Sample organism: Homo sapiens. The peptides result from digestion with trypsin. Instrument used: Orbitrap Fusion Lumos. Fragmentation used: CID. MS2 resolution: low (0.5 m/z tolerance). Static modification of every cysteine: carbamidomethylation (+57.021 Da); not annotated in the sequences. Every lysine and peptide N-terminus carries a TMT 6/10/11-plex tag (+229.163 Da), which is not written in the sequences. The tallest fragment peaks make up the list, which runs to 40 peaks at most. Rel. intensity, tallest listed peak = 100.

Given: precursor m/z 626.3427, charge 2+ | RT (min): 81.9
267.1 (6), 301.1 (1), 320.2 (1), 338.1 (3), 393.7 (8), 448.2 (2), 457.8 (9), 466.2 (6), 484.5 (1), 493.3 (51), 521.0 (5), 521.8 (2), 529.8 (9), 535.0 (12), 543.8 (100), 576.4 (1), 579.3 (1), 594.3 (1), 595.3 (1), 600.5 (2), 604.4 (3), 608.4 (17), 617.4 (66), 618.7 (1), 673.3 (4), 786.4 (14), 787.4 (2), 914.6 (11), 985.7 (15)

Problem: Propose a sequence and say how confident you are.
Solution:
1) SVQEIQATF: 0.99

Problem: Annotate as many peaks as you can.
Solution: {"y2": 267.1, "y3": 338.1, "y4": 466.2, "precursor-H2O++": 617.4, "b4": 673.3, "b5": 786.4, "b5 isotope": 787.4, "b6": 914.6, "b7": 985.7}

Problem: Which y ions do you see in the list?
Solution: y2, y3 and y4.

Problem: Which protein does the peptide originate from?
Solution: Alpha-1-acid glycoprotein 2 (ORM2, P19652), residues 58 to 66 (shared; other genes: 1).

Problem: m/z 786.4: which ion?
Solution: Peak m/z 786.4 -> b5: the first 5 residues (SVQEI), charge 1+.

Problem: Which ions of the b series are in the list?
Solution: b4, b5, b6 and b7.